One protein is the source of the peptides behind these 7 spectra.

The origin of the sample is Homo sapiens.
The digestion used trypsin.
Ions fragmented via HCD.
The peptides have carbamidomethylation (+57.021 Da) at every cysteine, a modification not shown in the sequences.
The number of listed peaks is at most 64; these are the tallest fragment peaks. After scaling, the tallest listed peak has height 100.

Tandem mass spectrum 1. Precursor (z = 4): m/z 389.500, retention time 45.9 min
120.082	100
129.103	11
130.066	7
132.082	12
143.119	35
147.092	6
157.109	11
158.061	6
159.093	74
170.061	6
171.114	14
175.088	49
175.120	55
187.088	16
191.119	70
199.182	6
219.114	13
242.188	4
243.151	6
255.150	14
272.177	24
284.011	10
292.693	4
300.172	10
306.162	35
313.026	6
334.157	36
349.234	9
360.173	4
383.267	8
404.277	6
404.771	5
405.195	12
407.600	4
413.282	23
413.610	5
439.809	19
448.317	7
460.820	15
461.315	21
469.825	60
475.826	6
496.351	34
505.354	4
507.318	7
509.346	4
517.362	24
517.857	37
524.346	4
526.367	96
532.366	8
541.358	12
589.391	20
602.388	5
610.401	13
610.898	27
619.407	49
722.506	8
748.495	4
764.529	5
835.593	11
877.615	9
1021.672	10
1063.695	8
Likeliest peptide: VAFWIIKLPRRR 99%
Labelled peaks:
175.120	y1
292.693	y4^2
349.234	y5^2
413.282	y6^2
469.825	y7^2
526.367	y8^2
619.407	y9^2
171.114	b2
157.109	y1-18
404.771	y6-17^2
461.315	y7-17^2
517.857	y8-17^2
610.898	y9-17^2
300.172	b3-18
143.119	a2
191.119	AF-28 internal
219.114	AF internal
242.188	IK internal
306.162	FW-28 internal
334.157	FW internal
405.195	AFW internal
120.082	imm(F)
159.093	imm(W)

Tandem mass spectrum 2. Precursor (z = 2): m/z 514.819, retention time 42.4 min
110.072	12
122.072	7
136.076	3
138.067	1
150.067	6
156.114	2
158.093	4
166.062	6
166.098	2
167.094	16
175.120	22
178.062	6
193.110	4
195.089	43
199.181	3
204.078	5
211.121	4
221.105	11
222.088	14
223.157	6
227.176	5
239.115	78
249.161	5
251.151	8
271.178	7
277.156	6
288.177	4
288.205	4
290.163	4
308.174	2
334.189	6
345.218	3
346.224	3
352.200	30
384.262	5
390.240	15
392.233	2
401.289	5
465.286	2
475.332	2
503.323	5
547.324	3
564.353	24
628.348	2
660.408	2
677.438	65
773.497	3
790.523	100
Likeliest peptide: THLLYILR 99%
Labelled peaks:
175.120	y1
288.205	y2
401.289	y3
564.353	y4
677.438	y5
790.523	y6
239.115	b2
352.200	b3
465.286	b4
628.348	b5
158.093	y1-17
271.178	y2-17
384.262	y3-17
547.324	y4-17
660.408	y5-17
773.497	y6-17
221.105	b2-18
334.189	b3-18
211.121	a2
199.181	LL-28 internal
223.157	HL-28 internal
227.176	LL internal
249.161	LY-28 internal
251.151	HL internal
277.156	LY internal
390.240	LLY internal
503.323	LLYI internal
110.072	imm(H)
136.076	imm(Y)

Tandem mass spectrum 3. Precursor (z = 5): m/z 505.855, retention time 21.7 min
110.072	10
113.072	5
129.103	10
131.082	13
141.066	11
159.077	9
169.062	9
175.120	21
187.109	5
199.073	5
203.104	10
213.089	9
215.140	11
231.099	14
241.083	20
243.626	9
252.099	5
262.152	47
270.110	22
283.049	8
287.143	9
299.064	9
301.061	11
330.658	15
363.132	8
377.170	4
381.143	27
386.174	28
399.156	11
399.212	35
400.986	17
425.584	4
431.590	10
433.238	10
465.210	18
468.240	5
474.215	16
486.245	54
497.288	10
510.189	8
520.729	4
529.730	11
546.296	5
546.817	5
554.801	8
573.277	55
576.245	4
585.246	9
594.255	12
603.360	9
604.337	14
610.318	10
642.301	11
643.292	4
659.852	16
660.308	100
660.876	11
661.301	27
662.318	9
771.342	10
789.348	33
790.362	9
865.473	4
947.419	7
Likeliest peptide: DGLRKGTHKDVLEEGTESSSHSR 99%
Labelled peaks:
175.120	y1
262.152	y2
399.212	y3
486.245	y4
243.626	y4^2
573.277	y5
287.143	y5^2
660.308	y6
330.658	y6^2
789.348	y7
947.419	y9
474.215	y9^2
865.473	b8
433.238	b8^2
497.288	b9^2
554.801	b10^2
604.337	b11^2
660.876	b12^2
468.240	y4-18
642.301	y6-18
771.342	y7-18
386.174	y7-18^2
465.210	y9-18^2
529.730	y10-18^2
594.255	y11-18^2
131.082	GT-28 internal
141.066	GT-18 internal
159.077	GT internal
203.104	TE-28 internal
213.089	TE-18 internal
231.099	TE internal
110.072	imm(H)

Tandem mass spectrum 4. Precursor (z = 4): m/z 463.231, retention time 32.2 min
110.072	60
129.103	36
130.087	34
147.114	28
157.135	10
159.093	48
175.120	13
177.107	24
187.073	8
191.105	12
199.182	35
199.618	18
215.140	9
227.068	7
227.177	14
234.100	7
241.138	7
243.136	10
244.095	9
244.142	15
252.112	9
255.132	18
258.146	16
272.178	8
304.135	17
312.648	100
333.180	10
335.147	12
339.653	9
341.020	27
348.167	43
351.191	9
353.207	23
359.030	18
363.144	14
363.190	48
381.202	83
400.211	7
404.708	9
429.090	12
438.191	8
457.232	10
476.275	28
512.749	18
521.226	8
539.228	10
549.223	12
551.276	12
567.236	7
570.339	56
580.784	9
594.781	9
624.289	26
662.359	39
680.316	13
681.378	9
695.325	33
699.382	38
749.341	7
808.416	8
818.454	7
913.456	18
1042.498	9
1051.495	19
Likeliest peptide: RSHQDALEGGHWLSEK 99%
Labelled peaks:
147.114	y1
363.190	y3
476.275	y4
662.359	y5
400.211	y6^2
913.456	y8
457.232	y8^2
1042.498	y9
244.142	b2
381.202	b3
191.105	b3^2
255.132	b4^2
624.289	b5
312.648	b5^2
695.325	b6
348.167	b6^2
808.416	b7
404.708	b7^2
1051.495	b10
594.781	b11^2
129.103	y1-18
130.087	y1-17
258.146	y2-18
512.749	y9-18^2
304.135	b5-17^2
339.653	b6-17^2
353.207	a3
187.073	DA internal
215.140	LE-28 internal
243.136	LE internal
244.095	QD internal
252.112	GGH internal
438.191	GGHW internal
110.072	imm(H)
159.093	imm(W)

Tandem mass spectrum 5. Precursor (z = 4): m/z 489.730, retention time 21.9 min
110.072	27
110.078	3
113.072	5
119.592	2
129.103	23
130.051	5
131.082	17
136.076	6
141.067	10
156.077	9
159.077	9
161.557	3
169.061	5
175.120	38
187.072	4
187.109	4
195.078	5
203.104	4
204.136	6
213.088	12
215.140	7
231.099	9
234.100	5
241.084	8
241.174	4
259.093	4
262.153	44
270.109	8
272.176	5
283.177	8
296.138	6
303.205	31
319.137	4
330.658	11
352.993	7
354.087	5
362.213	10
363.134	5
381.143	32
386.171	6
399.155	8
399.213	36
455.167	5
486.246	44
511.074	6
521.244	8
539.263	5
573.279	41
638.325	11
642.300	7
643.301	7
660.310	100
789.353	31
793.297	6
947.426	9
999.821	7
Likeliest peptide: GTHKDVLEEGTESSSHSR 90%
Labelled peaks:
175.120	y1
262.153	y2
399.213	y3
486.246	y4
573.279	y5
660.310	y6
330.658	y6^2
789.353	y7
947.426	y9
159.077	b2
296.138	b3
539.263	b5
638.325	b6
642.300	y6-18
386.171	y7-18^2
141.067	b2-18
131.082	a2
169.061	EG-18 internal
187.072	EG internal
203.104	TE-28 internal
213.088	TE-18 internal
231.099	TE internal
241.084	EE-18 internal
259.093	EE internal
110.072	imm(H)

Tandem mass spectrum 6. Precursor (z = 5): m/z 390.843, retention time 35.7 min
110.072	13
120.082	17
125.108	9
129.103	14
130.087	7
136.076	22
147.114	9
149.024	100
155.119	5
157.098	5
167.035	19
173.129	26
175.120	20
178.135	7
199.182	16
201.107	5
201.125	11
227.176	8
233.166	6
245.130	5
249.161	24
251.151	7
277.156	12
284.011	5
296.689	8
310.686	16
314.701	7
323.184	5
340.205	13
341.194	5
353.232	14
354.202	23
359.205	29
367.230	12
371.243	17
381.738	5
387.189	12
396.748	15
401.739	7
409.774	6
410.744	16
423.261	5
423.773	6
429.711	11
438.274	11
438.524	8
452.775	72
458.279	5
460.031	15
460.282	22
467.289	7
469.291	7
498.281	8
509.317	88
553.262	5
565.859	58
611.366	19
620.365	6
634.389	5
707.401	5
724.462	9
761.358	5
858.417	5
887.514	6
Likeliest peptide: LSPRKTHLLYILRPSR 99%
Labelled peaks:
175.120	y1
359.205	y3
314.701	y5^2
371.243	y6^2
452.775	y7^2
509.317	y8^2
565.859	y9^2
634.389	y10^2
423.261	y10^3
201.125	b2
410.744	b7^2
467.289	b8^2
245.130	y2-17
341.194	y3-18
498.281	y4-17
611.366	y5-17
887.514	y7-17
401.739	b7-18^2
458.279	b8-18^2
173.129	a2
199.182	LL-28 internal
227.176	LL internal
249.161	LY-28 internal
251.151	HL internal
277.156	LY internal
469.291	SPRK internal
620.365	PRKTH internal
110.072	imm(H)
136.076	imm(Y)

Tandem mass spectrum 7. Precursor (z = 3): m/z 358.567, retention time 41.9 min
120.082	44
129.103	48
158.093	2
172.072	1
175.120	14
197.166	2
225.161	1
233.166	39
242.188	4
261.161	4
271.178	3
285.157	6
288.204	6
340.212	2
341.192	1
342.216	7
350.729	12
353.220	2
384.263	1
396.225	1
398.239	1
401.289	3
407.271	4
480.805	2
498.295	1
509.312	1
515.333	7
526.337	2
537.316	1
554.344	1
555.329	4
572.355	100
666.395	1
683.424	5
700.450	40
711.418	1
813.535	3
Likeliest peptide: LFLKGNLLR 99%
Labelled peaks:
175.120	y1
288.204	y2
401.289	y3
515.333	y4
572.355	y5
700.450	y6
350.729	y6^2
813.535	y7
407.271	y7^2
480.805	y8^2
261.161	b2
158.093	y1-17
271.178	y2-17
384.263	y3-17
555.329	y5-17
683.424	y6-17
342.216	y6-17^2
233.166	a2
172.072	GN internal
242.188	LK internal
285.157	GNL internal
398.239	GNLL internal
120.082	imm(F)

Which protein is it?
Dickkopf-like protein 1 (DKKL1, Q9UK85).

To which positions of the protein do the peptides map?
LFLKGNLLR (58-66), VAFWIIKLPRRR (167-178), RSHQDALEGGHWLSEK (178-193), DGLRKGTHKDVLEEGTESSSHSR (202-224), GTHKDVLEEGTESSSHSR (207-224), LSPRKTHLLYILRPSR (225-240), THLLYILR (230-237).

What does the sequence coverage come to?
The protein has 242 residues and they cover 75 of them (31%).